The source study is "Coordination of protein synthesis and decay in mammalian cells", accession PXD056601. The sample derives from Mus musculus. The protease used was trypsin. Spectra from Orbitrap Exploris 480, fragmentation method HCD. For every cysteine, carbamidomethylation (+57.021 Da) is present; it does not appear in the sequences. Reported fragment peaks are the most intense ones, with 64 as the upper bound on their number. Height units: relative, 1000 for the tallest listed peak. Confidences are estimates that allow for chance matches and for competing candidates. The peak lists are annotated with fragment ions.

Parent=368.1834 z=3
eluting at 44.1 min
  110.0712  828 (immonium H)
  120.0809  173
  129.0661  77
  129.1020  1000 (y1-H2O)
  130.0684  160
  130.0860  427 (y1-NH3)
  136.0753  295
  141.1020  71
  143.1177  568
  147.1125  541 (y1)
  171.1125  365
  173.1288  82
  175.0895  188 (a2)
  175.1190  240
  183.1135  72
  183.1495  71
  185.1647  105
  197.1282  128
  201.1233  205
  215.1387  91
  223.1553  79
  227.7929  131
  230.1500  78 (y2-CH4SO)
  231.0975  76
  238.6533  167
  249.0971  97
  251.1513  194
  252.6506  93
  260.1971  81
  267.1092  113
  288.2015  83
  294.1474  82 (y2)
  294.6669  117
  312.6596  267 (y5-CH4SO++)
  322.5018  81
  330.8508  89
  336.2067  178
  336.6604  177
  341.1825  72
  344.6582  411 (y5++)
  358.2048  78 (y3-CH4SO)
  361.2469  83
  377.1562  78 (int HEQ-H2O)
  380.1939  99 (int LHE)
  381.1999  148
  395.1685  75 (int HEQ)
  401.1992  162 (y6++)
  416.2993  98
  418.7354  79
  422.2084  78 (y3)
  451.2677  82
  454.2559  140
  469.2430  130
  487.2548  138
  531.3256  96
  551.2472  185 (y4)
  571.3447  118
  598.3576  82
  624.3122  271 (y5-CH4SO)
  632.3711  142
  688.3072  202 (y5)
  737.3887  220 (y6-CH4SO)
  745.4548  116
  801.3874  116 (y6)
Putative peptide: MAVLHEQM(+15.99)K
Reliability: 0.99
Mods: oxidation on M8
Chemical formula: C46H79N13O14S2
Theoretical neutral mass: 1101.5311 Da
Intensity explained: 47%
Protein's organism: Mus musculus
Neutral mass: 1101.528 Da